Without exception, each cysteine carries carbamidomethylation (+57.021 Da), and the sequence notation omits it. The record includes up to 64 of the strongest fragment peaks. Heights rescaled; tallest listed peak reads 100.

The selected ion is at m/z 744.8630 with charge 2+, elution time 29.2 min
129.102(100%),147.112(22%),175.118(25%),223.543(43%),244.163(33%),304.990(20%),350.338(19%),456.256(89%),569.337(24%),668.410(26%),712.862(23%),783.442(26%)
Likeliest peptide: KAQM[+15.9949]CADVLPSPR [very likely]
Mods: oxidation on M4; Explained intensity: 42%; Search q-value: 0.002; Taxon: Mus musculus; Precursor neutral mass: 1487.711 Da; Order not shown by the fragments: K1-A6, P10-P12
Ions assigned: y4 at 456.256 | y6 at 668.410 | y7 at 783.442 | y1 at 175.118 | y5 at 569.337

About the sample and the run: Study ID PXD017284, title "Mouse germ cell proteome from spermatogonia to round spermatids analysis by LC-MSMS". Sample: Mus musculus. The sample: material: male germ cells; fraction: fraction 3. Digestion enzyme: trypsin. Instrument: Q Exactive HF, HCD.